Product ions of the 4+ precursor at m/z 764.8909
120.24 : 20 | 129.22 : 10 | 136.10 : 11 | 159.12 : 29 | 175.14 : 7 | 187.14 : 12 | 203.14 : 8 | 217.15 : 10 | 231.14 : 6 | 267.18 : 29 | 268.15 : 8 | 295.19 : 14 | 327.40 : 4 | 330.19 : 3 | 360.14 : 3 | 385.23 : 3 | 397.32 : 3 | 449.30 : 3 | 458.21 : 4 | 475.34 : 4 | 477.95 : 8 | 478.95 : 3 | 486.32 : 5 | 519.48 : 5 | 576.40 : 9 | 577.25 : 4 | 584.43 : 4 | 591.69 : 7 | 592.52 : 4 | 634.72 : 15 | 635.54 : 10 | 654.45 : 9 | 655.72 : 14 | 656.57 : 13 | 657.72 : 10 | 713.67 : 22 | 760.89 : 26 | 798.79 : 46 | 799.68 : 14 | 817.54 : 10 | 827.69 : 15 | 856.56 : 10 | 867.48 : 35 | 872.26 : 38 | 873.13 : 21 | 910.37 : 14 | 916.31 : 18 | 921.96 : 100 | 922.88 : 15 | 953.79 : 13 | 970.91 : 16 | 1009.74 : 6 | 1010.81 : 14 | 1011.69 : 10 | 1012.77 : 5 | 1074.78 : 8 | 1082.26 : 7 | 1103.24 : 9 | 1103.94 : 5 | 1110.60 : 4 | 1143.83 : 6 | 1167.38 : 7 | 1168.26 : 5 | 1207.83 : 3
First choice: FFYGKEHQNYFGIDENLGPVAVSIRR [confident, 99%]
Mods: none
Formula: C141H206N38O39
Monoisotopic mass: 3055.5304 Da
Mass error: +1.3 ppm
Intensity explained: 45%
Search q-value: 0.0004
Protein's organism: Mus musculus
Assigned peaks:
120.24 : 20 ? | 129.22 : 10 ? | 136.10 : 11 imm(Y) | 159.12 : 29 ? | 175.14 : 7 y1 | 187.14 : 12 ? | 203.14 : 8 ? | 217.15 : 10 ? | 231.14 : 6 ? | 267.18 : 29 a2 | 268.15 : 8 ? | 295.19 : 14 b2 | 327.40 : 4 ? | 330.19 : 3 ? | 360.14 : 3 ? | 385.23 : 3 ? | 397.32 : 3 ? | 449.30 : 3 y8²⁺ | 458.21 : 4 b3 | 475.34 : 4 ? | 477.95 : 8 y9²⁺ | 478.95 : 3 ? | 486.32 : 5 ? | 519.48 : 5 b8²⁺ | 576.40 : 9 b9²⁺ | 577.25 : 4 ? | 584.43 : 4 ? | 591.69 : 7 ? | 592.52 : 4 ? | 634.72 : 15 ? | 635.54 : 10 ? | 654.45 : 9 ? | 655.72 : 14 ? | 656.57 : 13 ? | 657.72 : 10 ? | 713.67 : 22 y13²⁺ | 760.89 : 26 ? | 798.79 : 46 y15²⁺ | 799.68 : 14 ? | 817.54 : 10 ? | 827.69 : 15 ? | 856.56 : 10 ? | 867.48 : 35 y23³⁺ | 872.26 : 38 y16²⁺ | 873.13 : 21 ? | 910.37 : 14 ? | 916.31 : 18 ? | 921.96 : 100 y24³⁺ | 922.88 : 15 ? | 953.79 : 13 y17²⁺ | 970.91 : 16 ? | 1009.74 : 6 ? | 1010.81 : 14 y18²⁺ | 1011.69 : 10 ? | 1012.77 : 5 ? | 1074.78 : 8 y19²⁺ | 1082.26 : 7 ? | 1103.24 : 9 ? | 1103.94 : 5 ? | 1110.60 : 4 ? | 1143.83 : 6 ? | 1167.38 : 7 ? | 1168.26 : 5 ? | 1207.83 : 3 y21²⁺

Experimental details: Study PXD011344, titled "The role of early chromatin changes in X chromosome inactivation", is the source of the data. Species of origin: Mus musculus. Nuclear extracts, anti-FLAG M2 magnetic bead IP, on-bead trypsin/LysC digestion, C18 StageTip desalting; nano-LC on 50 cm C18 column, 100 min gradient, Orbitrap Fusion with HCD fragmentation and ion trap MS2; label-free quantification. Digestion of the proteins employed trypsin. Instrument: Orbitrap Fusion, HCD. MS2 resolution: low (0.5 m/z tolerance).